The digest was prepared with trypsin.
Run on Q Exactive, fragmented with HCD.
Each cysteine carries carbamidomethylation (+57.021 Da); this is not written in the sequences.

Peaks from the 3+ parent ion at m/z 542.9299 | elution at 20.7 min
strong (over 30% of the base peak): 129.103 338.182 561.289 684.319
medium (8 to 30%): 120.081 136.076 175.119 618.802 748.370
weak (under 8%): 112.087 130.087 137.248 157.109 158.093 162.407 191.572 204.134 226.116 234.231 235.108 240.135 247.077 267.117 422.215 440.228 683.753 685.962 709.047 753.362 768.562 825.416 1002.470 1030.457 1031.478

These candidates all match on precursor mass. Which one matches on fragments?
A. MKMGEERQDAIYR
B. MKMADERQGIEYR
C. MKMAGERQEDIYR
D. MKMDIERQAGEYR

Answer: D
b and y ions matched in the spectrum: 5 for A, 5 for B, 5 for C and 7 for D.

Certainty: secure, 99%
Assigned peaks:
  112.087 immonium R-NH3
  136.076 immonium Y
  157.109 y1-H2O
  158.093 y1-NH3
  175.119 y1
  247.077 MD internal
  338.182 y2
  440.228 y7^2
  561.289 y9^2
  618.802 y10^2
  684.319 y11^2
  748.370 y12^2